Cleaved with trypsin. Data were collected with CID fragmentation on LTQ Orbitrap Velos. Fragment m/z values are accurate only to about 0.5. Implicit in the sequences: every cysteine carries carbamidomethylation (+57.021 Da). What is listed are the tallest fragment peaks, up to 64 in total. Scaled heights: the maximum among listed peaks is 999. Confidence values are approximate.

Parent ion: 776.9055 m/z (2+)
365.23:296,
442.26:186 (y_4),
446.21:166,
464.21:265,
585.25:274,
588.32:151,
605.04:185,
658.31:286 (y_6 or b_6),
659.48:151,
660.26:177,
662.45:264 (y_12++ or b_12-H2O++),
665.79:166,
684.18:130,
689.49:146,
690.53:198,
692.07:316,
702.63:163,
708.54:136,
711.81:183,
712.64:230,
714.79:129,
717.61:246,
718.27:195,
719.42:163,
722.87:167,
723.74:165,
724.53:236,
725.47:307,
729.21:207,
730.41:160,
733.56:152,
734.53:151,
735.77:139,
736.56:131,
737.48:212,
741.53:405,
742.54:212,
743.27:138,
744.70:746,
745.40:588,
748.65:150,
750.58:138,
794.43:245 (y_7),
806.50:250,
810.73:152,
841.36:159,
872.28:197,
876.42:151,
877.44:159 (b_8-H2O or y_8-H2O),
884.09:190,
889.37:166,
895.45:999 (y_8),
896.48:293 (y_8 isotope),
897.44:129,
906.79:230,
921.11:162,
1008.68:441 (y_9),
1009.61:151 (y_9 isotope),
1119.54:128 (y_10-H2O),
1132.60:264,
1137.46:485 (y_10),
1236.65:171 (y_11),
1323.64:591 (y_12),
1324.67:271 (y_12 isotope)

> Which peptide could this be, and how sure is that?
TQSVEITK[+8.0142]TDTEGK[+8.0142] (99%)

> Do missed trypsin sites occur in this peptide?
None were missed.

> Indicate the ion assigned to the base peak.
Ion: y_8. m/z: 895.45. Corresponds to the last 8 residues (TKTDTEGK), charge 1+.